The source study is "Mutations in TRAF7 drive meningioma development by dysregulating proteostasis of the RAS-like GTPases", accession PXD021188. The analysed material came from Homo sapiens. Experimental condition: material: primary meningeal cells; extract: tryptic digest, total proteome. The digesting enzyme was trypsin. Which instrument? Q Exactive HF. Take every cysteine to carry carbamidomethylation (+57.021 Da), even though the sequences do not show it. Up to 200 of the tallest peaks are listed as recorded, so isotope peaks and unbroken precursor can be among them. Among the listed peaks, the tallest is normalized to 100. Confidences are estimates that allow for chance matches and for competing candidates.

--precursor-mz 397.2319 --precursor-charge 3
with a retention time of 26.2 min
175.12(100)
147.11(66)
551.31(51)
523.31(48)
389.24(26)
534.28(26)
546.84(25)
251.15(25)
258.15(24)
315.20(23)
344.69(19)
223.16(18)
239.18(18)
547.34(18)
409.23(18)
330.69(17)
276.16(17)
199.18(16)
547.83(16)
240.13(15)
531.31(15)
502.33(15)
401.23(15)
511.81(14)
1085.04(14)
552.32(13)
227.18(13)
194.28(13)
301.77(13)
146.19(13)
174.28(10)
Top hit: KREHHLLEK (almost certain)
Modifications: none
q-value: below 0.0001
Species: Homo sapiens
Precursor neutral mass: 1188.674 Da
Stretches of unproven order: K1-H4
Assignments:
147.11	y1
276.16	y2
389.24	y3
502.33	y4
551.31	b4
344.69	b5^2
401.23	b6^2
258.15	y2-H2O
534.28	b4-NH3
523.31	a4